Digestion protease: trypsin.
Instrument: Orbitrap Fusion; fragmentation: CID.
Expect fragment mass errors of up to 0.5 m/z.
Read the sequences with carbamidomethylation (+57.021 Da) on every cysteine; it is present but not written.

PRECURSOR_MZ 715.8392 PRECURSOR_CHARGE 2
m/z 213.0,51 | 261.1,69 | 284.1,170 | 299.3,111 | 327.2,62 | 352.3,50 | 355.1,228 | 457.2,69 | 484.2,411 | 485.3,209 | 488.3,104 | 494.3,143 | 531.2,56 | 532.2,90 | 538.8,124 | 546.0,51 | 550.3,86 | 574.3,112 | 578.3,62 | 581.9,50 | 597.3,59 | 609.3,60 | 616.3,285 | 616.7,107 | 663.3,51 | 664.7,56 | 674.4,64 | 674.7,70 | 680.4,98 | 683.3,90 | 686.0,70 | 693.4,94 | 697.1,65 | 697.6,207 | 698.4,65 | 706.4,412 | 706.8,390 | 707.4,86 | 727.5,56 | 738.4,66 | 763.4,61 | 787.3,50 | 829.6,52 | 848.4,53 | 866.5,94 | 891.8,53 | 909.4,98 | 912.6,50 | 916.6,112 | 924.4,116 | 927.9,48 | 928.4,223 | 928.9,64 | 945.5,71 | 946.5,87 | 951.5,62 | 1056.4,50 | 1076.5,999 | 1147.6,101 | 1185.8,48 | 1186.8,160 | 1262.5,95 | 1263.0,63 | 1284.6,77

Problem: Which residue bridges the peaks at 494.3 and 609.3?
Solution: The residue matching the gap of 115.0 is aspartate (D), residue mass 115.0.

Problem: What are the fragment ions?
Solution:
494.3: y4
609.3: y5 +D
738.4: y6 +E
866.5: y7 +Q
1076.5: y9 +PL
538.8: y9(2+)
1147.6: y10 +A
574.3: y10(2+)
1262.5: y11 +D
680.4: y12(2+) +P
284.1: b3 +APD
355.1: b4 +A
693.4: b7 +PLQ
1284.6: b12
848.4: y7-18
327.2: a4
909.4: a9
706.4: p-18(2+)

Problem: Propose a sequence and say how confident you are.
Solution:
#1 APDAPLQEDAFEK (prob. 0.99)

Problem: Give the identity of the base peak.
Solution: The ion at m/z 1076.5 is y9, corresponding to the last 9 residues (PLQEDAFEK), charge 1+.

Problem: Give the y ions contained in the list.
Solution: y4, y5, y6, y7, y9, y10, y11 and y12.

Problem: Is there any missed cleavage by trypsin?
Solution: Count: 0.

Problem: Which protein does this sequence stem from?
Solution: Protochlorophyllide reductase (AB1Y20_000445, A0AB34K4W9), residues 194 to 206.